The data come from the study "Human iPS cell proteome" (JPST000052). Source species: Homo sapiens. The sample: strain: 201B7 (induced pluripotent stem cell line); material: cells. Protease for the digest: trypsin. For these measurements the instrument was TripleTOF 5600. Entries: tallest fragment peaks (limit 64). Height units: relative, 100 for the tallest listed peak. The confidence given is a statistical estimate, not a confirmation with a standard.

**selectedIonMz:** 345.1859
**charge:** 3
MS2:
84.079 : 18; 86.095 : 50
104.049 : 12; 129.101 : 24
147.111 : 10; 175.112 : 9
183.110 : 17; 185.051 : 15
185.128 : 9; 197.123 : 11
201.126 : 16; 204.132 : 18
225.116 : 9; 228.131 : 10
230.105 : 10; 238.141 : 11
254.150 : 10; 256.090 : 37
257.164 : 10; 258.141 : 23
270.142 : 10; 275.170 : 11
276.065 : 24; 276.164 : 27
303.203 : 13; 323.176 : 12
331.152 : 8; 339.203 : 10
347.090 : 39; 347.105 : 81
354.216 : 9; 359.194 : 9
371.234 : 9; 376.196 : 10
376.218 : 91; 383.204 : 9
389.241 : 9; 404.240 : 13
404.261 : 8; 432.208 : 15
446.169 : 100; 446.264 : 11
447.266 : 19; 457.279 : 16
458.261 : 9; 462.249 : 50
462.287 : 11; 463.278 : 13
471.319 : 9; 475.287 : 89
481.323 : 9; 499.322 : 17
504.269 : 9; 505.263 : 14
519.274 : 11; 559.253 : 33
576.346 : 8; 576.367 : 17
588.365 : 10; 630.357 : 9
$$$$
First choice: DC(cam)AVIVTQK, probable
Elemental formula: C43H76N12O15S
Calculated monoisotopic mass: 1032.5274 Da
Explained intensity: 49%
Bond coverage: 7 of 8
Protein match: Proteasome subunit alpha type-6 (PSMA6, P60900)
Protein's organism: Homo sapiens
Observed mass: 1032.536 Da
Stretches of unproven order: D1-C2
Ions assigned: 86.095 -> immonium L/I | 129.101 -> y1-H2O | 147.111 -> y1 | 258.141 -> y2-NH3 | 275.170 -> y2 | 276.065 -> b2 | 347.105 -> b3 | 359.194 -> y3-NH3 | 371.234 -> y7-NH3(2+) | 376.218 -> y3 | 446.169 -> b4 | 457.279 -> y4-H2O | 458.261 -> y4-NH3 | 475.287 -> y4 | 559.253 -> b5 | 588.365 -> y5